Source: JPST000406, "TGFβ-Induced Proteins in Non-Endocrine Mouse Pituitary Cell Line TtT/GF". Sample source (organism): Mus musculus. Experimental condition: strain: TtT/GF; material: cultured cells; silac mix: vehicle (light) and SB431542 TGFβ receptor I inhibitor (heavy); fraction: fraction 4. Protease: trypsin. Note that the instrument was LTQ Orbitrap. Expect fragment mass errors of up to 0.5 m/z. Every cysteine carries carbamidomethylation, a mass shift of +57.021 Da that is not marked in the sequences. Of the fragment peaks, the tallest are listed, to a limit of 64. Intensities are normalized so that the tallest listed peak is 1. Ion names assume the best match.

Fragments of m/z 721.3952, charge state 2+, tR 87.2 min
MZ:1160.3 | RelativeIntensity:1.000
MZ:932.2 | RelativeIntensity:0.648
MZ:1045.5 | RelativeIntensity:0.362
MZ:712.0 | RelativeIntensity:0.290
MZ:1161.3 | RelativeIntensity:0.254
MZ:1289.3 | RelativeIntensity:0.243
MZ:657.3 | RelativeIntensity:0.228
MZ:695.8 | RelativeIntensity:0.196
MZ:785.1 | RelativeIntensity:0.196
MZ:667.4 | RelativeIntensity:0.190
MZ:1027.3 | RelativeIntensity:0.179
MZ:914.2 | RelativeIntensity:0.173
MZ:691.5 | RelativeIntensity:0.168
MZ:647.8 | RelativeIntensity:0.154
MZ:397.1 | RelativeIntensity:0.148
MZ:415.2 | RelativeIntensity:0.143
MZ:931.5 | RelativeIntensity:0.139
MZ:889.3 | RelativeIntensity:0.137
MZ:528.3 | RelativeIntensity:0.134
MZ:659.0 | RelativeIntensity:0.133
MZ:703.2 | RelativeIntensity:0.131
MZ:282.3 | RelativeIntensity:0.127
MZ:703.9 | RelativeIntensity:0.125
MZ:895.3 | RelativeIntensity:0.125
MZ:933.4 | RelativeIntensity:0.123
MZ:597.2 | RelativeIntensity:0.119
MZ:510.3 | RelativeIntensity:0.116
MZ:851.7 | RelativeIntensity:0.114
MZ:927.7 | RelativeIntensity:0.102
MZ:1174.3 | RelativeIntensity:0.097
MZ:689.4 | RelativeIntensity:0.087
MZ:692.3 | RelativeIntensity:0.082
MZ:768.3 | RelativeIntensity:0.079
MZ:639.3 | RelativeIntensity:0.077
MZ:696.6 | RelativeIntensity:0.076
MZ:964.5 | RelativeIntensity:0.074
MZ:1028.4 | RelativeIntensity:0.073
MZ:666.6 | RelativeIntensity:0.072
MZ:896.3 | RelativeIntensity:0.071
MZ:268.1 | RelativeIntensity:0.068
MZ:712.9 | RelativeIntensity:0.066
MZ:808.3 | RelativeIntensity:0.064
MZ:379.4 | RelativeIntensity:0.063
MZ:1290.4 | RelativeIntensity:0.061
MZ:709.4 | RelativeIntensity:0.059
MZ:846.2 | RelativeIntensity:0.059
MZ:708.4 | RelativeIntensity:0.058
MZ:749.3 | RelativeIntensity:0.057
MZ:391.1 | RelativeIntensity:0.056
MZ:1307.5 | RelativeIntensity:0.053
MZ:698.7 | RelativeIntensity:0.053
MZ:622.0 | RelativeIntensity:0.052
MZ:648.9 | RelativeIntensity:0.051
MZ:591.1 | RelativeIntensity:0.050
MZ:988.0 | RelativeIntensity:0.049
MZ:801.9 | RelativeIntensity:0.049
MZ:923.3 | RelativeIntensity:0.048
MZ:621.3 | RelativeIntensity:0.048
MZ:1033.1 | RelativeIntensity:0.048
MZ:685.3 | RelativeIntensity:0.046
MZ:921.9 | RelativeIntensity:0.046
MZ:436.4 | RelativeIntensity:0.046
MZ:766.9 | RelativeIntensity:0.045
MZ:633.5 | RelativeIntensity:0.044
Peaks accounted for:
* 268.1 = y2
* 415.2 = y3
* 528.3 = y4
* 932.2 = y7
* 1045.5 = y8
* 1160.3 = y9
* 647.8 = y10^2+
* 397.1 = b3
* 510.3 = b4
* 914.2 = b7
* 1027.3 = b8
* 1174.3 = b9
* 1289.3 = b10
* 657.3 = b5 or y5
* 785.1 = y6 or b6
* 712.0 = parent-H2O^2+
* 933.4 = y7 isotope
* 1161.3 = y9 isotope
* 1290.4 = b10 isotope
Top hit: FK[Label:13C(6)]DIFQEIFDK[Label:13C(6)]
Chance of being right: 99%
PTMs: a heavy SILAC label on K2 and a heavy SILAC label on K11; Precursor error: +4.6 ppm; Protein's organism: Mus musculus; Observed mass: 1440.776 Da; Stretches of unproven order: F5-E7